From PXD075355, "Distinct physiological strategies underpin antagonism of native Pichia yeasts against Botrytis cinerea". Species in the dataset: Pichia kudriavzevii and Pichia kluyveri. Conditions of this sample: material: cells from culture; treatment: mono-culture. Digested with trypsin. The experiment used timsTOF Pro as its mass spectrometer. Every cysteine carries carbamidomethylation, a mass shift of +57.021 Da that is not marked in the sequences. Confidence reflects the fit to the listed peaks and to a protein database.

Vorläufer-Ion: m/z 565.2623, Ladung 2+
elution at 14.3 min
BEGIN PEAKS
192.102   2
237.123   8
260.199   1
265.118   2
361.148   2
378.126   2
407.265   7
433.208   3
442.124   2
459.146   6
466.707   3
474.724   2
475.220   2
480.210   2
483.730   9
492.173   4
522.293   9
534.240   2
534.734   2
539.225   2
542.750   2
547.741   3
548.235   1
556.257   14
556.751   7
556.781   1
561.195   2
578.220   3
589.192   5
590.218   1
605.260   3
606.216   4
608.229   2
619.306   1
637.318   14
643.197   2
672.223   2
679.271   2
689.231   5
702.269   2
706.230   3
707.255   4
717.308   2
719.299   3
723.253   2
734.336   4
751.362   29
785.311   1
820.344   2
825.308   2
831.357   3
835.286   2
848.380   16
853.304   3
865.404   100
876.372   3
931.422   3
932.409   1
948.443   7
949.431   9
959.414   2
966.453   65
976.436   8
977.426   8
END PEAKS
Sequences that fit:
- YTNNDDFIK, probability 0.99
Bonds covered: 7 of 8 | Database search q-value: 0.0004 | Protein: Mannan endo-1,6-alpha-mannosidase (DAPK24_008530, A0AAV5QZU4) | Position in protein: 202-210
Interpreted peaks:
BEGIN PEAKS
192.102   2 "?"
237.123   8 "a2"
260.199   1 "y2"
265.118   2 "b2"
361.148   2 "b3-18"
378.126   2 "int. DDF"
407.265   7 "y3"
433.208   3 "y7^2+"
442.124   2 "?"
459.146   6 "int. NNDD"
466.707   3 "?"
474.724   2 "y8-18^2+"
475.220   2 "y8-17^2+"
480.210   2 "?"
483.730   9 "y8^2+"
492.173   4 "int. NDDF"
522.293   9 "y4"
534.240   2 "?"
534.734   2 "?"
539.225   2 "?"
542.750   2 "?"
547.741   3 "?"
548.235   1 "?"
556.257   14 "p-18^2+"
556.751   7 "p-17^2+"
556.781   1 "?"
561.195   2 "?"
578.220   3 "?"
589.192   5 "?"
590.218   1 "b5-18"
605.260   3 "?"
606.216   4 "?"
608.229   2 "b5"
619.306   1 "y5-18"
637.318   14 "y5"
643.197   2 "?"
672.223   2 "?"
679.271   2 "?"
689.231   5 "?"
702.269   2 "?"
706.230   3 "b6-17"
707.255   4 "?"
717.308   2 "?"
719.299   3 "?"
723.253   2 "b6"
734.336   4 "y6-17"
751.362   29 "y6"
785.311   1 "?"
820.344   2 "?"
825.308   2 "?"
831.357   3 "?"
835.286   2 "?"
848.380   16 "y7-17"
853.304   3 "b7-17"
865.404   100 "y7"
876.372   3 "?"
931.422   3 "?"
932.409   1 "?"
948.443   7 "y8-18"
949.431   9 "y8-17"
959.414   2 "?"
966.453   65 "y8"
976.436   8 "?"
977.426   8 "?"
END PEAKS